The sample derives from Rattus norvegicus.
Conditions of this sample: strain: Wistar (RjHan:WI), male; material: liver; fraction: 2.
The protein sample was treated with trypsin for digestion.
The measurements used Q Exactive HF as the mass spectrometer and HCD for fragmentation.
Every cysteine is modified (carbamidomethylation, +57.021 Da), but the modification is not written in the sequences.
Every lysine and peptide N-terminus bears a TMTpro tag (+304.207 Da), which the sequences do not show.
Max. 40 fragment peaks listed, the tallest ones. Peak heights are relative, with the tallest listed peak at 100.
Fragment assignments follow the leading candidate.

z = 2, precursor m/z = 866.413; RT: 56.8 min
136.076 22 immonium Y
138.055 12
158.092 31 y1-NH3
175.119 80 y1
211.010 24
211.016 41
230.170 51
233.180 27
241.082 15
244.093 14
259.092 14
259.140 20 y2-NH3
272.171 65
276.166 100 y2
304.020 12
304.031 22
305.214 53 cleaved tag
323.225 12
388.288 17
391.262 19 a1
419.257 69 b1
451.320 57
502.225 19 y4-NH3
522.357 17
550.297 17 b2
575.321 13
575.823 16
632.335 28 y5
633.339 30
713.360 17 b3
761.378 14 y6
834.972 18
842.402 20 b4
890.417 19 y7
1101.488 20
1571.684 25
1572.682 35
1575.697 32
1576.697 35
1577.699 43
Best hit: NMYEEEINETR [secure, 99%]
Molecular formula: C66[13C]7H115N17[15N]2O27S | Neutral mass: 1730.811 Da | Residues whose order the peaks leave open: I7-E9